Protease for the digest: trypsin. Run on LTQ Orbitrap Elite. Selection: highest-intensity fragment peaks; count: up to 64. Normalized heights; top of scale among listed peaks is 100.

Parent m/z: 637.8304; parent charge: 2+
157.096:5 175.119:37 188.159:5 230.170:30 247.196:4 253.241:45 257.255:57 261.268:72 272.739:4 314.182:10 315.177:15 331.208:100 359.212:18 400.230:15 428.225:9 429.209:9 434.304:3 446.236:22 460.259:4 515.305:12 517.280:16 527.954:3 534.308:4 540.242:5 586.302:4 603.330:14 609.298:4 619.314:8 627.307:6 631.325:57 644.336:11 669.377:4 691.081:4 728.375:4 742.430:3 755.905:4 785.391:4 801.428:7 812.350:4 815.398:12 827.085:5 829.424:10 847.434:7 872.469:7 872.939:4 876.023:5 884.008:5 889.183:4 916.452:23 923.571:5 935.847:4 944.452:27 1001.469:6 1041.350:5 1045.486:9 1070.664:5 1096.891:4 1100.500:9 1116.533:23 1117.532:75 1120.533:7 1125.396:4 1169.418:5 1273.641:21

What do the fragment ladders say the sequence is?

The precursor, m/z 637.8304 with charge state 2+, has neutral mass 1273.646 Da.

y fragments, read from the C-terminus, starting with one water and one proton (19.018):
y1 175.119: +156.101 = R
y? 331.208: +156.089 = a gap that may be R, or G + V (this step gives no order)
y? 446.236: +115.028 = tentatively D
y? 644.336: +198.100 = a gap that may be P + T (this step gives no order)
y? 815.398: +171.062 = a gap that may be G + N (this step gives no order)
y? 916.452: +101.054 = T
Remainder from the last y ion to MH+: 358.20 = E with the terminal +229.16

From a start of one proton (1.007), the b ions read from the N-terminal end:
b1 359.212: +358.205 = E with the terminal +229.16
b2 460.259: +101.047 = T
b3 517.280: +57.021 = G
b4 631.325: +114.045 = N
b5 728.375: +97.050 = P
b6 829.424: +101.049 = T
b7 944.452: +115.028 = tentatively D
b8 1001.469: +57.017 = G
Gap between the last b ion and the whole peptide (MH+, less water): 255.17 = a gap that may be R + V (this step gives no order)

The complement of y 175.119 lies 99.07 from b 1001.469: V

Sequence with mass gaps: (+229.16)-ETGNPT[gap 115.028]GVR.

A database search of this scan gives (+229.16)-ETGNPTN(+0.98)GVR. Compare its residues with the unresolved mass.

The gap of 115.028 is N(+0.98), calculated 115.027.
The peptide's calculated mass is 1273.647 Da.

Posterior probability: 99%
Peak assignments: y3 331.208, b4 631.325, y1 175.119, whole tag 230.170, b7 944.452, y9 916.452, y4 446.236, b1 359.212, b3 517.280, a4 603.330, y8 815.398, y6 644.336, b6 829.424, y3-NH3 314.182, y4-H2O 428.225, y4-NH3 429.209, a6 801.428, b8 1001.469, y6-NH3 627.307, internal-GV 157.096, b2 460.259, b5 728.375